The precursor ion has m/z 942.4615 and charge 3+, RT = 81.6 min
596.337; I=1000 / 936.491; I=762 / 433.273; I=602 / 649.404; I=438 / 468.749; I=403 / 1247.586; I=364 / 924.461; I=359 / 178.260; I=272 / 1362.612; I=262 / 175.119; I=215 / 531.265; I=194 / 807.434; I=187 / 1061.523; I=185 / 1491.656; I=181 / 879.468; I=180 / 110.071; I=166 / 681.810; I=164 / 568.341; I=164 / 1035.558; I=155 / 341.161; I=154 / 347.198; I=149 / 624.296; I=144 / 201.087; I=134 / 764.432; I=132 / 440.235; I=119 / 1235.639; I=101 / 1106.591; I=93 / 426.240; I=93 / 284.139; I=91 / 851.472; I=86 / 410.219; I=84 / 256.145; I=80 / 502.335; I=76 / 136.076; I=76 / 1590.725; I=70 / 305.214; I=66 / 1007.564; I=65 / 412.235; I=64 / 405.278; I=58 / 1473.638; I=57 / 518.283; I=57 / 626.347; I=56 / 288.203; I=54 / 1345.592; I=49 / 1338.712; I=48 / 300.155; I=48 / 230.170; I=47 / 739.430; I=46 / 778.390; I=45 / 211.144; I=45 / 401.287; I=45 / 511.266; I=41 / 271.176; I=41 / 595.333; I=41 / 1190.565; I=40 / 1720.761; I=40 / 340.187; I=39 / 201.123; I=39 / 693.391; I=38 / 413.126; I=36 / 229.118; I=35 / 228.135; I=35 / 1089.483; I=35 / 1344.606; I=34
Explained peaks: 110.071 = imm(H); 136.076 = imm(Y); 175.119 = y1; 201.087 = int AE; 201.123 = int EV-CO; 228.135 = int GVA; 229.118 = int EV; 256.145 = int PW-CO; 271.176 = y2-NH3; 284.139 = int PW; 288.203 = y2; 300.155 = int VAE; 305.214 = cleaved tag; 341.161 = int PWG; 401.287 = y3; 405.278 = a1; 413.126 = int HC[Carbamidomethyl]D; 433.273 = b1; 502.335 = y4; 511.266 = int PWGVA; 531.265 = y8++; 568.341 = a2; 596.337 = b2; 624.296 = y10++; 649.404 = y5; 681.810 = y11++; 693.391 = b3; 764.432 = y6; 851.472 = a4; 879.468 = b4; 924.461 = y7; 936.491 = b5; 1007.564 = a6; 1035.558 = b6; 1061.523 = y8; 1106.591 = b7; 1190.565 = y9; 1235.639 = b8; 1247.586 = y10; 1344.606 = y11-H2O; 1345.592 = y11-NH3; 1362.612 = y11; 1473.638 = y12-H2O; 1491.656 = y12; 1590.725 = y13
Proposed peptide: [TMTpro]-QYPWGVAEVEN[Deamidated]GEHC[Carbamidomethyl]DFTILR (prob. 99%)
Modified residues: a TMTpro tag on the N-terminus, deamidation on N11 and carbamidomethylation on C15
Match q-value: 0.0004
Protein match: Septin-7 (Septin7, O55131)
Position in protein: 265-285
Taxon: Mus musculus
Precursor neutral mass: 2824.363 Da

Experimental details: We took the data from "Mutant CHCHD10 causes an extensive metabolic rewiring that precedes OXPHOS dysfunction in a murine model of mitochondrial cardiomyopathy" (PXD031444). Species sampled: Mus musculus. Conditions of this sample: material: heart. Digestion enzyme: trypsin. Fragmentation was carried out by HCD, with Orbitrap Fusion Lumos as the instrument.